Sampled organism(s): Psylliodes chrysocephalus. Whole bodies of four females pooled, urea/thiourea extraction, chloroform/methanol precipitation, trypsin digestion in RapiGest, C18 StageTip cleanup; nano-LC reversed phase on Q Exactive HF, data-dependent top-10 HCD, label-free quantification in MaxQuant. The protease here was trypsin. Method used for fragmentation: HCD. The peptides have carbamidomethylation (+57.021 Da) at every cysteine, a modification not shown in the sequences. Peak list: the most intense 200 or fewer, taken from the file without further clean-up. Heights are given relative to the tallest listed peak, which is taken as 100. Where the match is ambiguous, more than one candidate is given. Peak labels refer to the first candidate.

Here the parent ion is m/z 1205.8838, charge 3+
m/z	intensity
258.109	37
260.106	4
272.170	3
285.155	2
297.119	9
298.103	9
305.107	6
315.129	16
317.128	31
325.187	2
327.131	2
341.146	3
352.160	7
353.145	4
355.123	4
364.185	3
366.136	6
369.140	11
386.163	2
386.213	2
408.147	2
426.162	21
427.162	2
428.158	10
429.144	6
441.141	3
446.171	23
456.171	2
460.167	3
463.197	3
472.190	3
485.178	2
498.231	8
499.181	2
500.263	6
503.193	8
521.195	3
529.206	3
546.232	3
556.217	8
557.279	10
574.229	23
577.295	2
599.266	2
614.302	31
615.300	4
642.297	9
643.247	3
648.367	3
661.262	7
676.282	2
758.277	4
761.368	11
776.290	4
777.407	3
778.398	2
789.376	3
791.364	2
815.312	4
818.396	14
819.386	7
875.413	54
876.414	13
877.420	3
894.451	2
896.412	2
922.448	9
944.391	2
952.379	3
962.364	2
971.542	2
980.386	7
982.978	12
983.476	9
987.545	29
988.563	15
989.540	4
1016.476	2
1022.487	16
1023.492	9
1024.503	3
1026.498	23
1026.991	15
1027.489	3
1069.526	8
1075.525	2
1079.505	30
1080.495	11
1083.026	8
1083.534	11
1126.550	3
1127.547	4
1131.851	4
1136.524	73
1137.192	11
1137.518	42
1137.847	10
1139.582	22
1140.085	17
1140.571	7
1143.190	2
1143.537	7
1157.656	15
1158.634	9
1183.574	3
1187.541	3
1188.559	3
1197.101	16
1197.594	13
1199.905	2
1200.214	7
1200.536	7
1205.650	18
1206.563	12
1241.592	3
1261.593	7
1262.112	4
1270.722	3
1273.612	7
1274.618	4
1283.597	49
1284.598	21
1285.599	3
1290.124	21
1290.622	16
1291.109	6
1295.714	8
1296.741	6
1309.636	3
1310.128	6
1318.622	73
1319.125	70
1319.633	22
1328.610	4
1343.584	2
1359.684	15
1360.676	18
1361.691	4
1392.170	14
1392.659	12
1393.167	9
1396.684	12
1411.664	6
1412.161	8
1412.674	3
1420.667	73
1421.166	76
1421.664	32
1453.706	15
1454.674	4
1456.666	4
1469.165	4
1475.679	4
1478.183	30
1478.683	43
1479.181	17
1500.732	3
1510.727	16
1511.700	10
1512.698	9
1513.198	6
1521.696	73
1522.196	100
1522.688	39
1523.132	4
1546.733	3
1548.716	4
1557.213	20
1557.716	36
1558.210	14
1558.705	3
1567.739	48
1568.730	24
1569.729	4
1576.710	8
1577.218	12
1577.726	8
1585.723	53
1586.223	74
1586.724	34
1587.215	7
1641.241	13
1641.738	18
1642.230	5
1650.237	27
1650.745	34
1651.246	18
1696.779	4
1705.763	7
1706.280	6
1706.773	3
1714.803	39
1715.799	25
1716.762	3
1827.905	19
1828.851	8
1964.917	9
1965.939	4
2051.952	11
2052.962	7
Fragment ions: 258.109 is internal-QE; 260.106 is internal-MQ; 272.170 is y2; 285.155 is internal-GGGL; 297.119 is internal-QEG-H2O; 315.129 is internal-QEG; 317.128 is b3; 386.213 is y4; 428.158 is b4-H2O; 429.144 is b4-NH3; 446.171 is b4; 485.178 is b5-H2O; 500.263 is y6; 503.193 is b5; 546.232 is a6; 556.217 is b6-H2O; 557.279 is y7; 574.229 is b6; 614.302 is y8; 615.300 is y8 isotope; 642.297 is y15++; 643.247 is b7-H2O; 661.262 is b7; 758.277 is b8-H2O; 761.368 is y9; 776.290 is b8; 815.312 is b9-H2O; 818.396 is y10; 875.413 is y11; 876.414 is y11 isotope; 877.420 is y11 2nd isotope; 952.379 is a10; 962.364 is b10-H2O; 980.386 is b10; 982.978 is y22++; 983.476 is y22++ isotope; 1022.487 is y12; 1023.492 is y12 isotope; 1024.503 is y12 2nd isotope; 1026.498 is y23++; 1026.991 is y23++ isotope; 1027.489 is y23++ 2nd isotope; 1079.505 is y13; 1083.026 is y24++; 1083.534 is y24++ isotope; 1136.524 is y14; 1137.518 is y14 isotope; 1139.582 is y25++; 1140.085 is y25++ isotope; 1143.190 is y37+++; 1188.559 is y26-NH3++; 1197.101 is y26++; 1197.594 is y26++ isotope; 1200.214 is p-NH3+++; 1261.593 is y27++; 1283.597 is y15; 1284.598 is y15 isotope; 1285.599 is y15 2nd isotope; 1290.124 is y28++; 1290.622 is y28++ isotope; 1309.636 is y29-H2O++; 1310.128 is y29-H2O++ isotope; 1318.622 is y29++; 1319.125 is y29++ isotope; 1319.633 is y29++ 2nd isotope; 1392.170 is y30++; 1396.684 is y16; 1411.664 is y31-H2O++; 1412.161 is y31-H2O++ isotope; 1412.674 is y31-H2O++ 2nd isotope; 1420.667 is y31++; 1421.166 is y31++ isotope; 1421.664 is y31++ 2nd isotope; 1453.706 is y17; 1469.165 is y32-H2O++; 1478.183 is y32++; 1478.683 is y32++ isotope; 1479.181 is y32++ 2nd isotope; 1510.727 is y18; 1521.696 is y33++; 1522.196 is y33++ isotope; 1522.688 is y33++ 2nd isotope; 1548.716 is y34-NH3++; 1557.213 is y34++; 1557.716 is y34++ isotope; 1558.210 is y34++ 2nd isotope; 1558.705 is y34++ 3rd isotope; 1567.739 is y19; 1568.730 is y19 isotope; 1569.729 is y19 2nd isotope; 1576.710 is y35-H2O++; 1577.218 is y35-H2O++ isotope; 1577.726 is y35-H2O++ 2nd isotope; 1585.723 is y35++; 1586.223 is y35++ isotope; 1586.724 is y35++ 2nd isotope; 1587.215 is y35++ 3rd isotope; 1641.241 is y36-H2O++; 1641.738 is y36-H2O++ isotope; 1642.230 is y36-H2O++ 2nd isotope; 1650.237 is y36++; 1650.745 is y36++ isotope; 1651.246 is y36++ 2nd isotope; 1705.763 is y37-NH3++; 1714.803 is y20; 1715.799 is y20 isotope; 1827.905 is y21; 1964.917 is y22; 2051.952 is y23; 2052.962 is y23 isotope
Leading candidate: GMQEGASDGFGGEDLLSHLFGGGLFGGFGGFGGGGGGPR, firm
Formula: C159H227N45O51S
Monoisotopic mass: 3614.6273 Da
Error: +0.6 ppm
Share of listed intensity explained: 80%
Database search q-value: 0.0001
Taxon: Psylliodes chrysocephalus
Measured neutral mass: 3614.630 Da